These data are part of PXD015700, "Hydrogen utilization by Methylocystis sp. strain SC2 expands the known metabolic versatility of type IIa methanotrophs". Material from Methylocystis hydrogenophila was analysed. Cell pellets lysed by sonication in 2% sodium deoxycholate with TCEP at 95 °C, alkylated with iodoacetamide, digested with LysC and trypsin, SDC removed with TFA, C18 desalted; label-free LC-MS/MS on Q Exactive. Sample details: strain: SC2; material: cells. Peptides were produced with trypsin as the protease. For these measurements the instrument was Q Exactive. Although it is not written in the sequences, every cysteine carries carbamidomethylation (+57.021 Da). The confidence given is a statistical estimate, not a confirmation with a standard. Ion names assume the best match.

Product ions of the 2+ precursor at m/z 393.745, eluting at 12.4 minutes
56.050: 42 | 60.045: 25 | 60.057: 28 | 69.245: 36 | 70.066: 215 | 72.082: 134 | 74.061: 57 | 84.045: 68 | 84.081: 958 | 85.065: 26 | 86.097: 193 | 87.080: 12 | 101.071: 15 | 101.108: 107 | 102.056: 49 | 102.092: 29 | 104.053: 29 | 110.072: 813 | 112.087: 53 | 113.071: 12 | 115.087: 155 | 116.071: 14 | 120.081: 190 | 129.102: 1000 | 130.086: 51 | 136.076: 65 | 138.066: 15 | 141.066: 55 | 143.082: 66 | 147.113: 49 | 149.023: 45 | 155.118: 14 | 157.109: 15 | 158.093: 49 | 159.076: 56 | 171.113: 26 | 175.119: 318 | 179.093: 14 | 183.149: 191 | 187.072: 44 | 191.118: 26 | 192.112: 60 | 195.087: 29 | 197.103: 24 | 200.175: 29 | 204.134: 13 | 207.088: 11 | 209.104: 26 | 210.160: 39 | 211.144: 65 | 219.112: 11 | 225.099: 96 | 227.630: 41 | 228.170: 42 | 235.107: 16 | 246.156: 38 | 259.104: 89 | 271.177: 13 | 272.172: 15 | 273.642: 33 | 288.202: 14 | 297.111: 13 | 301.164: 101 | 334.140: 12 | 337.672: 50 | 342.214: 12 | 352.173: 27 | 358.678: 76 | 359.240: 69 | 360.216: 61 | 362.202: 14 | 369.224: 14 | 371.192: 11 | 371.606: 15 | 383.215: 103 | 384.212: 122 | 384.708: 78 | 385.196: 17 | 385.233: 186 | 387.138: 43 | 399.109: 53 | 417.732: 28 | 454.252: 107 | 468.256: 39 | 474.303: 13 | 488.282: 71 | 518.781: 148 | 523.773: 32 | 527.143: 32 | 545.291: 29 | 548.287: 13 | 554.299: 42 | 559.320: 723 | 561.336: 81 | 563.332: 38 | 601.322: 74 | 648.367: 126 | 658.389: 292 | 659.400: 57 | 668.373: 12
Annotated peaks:
* 72.082 = imm V
* 84.045 = imm E-H2O
* 84.081 = imm K-NH3
* 86.097 = imm L/I
* 101.108 = a(1)
* 102.056 = imm E
* 112.087 = imm R-NH3
* 157.109 = y(1)-H2O
* 158.093 = y(1)-NH3
* 175.119 = y(1)
* 200.175 = a(2)
* 210.160 = b(2)-H2O
* 211.144 = b(2)-NH3
* 228.170 = b(2)
* 271.177 = y(2)-NH3
* 288.202 = y(2)
* 342.214 = y(3)-NH3
* 359.240 = y(3)
* 371.192 = int(VAEA)
* 385.233 = precursor-NH3++
* 488.282 = y(4)
* 559.320 = y(5)
* 658.389 = y(6)
Best match: KVAEAIR (firm, 99%)
Elemental formula: C34H63N11O10 | Calculated monoisotopic mass: 785.4759 Da | Bond coverage: 6 of 6 | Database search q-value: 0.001 | Residues the ladder does not order: none